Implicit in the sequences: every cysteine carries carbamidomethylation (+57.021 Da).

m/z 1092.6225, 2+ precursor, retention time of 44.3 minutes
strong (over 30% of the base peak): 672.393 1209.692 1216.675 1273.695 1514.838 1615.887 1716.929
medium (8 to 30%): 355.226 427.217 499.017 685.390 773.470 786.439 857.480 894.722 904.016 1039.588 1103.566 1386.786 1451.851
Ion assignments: y6 672.393 | y7 786.439 | y8 857.480 | y10 1103.566 | y11 1216.675 | y12 1273.695 | y13 1386.786 | y15 1514.838 | y16 1615.887 | y17 1716.929 | y10-CH4SO 1039.588 | y12-CH4SO 1209.692 | y13-NH3(2+) 685.390
Possible peptides: {"ILAGLTTGALGIM(ox)VANPTDLVK": "90%"}
PTMs: oxidation on M13 | Chemical formula: C97H170N24O30S | Theoretical neutral mass: 2183.2235 Da | Mass error: +3.2 ppm | Bonds covered: 10 of 21 | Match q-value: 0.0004 | Taxon: Arabidopsis thaliana | Measured neutral mass: 2183.230 Da | Order not fixed by the main ion series: I1-L5, G8-A9, M13-V14, P17-K22

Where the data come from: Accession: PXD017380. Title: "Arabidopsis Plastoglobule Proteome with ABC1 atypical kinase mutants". The sample was prepared from Arabidopsis thaliana. Sample details: strain: Col-0; time: 2.5 weeks growth; medium: soil, 16 hour photoperiod. Proteolysis was carried out with trypsin. Instrument for these spectra: Q Exactive.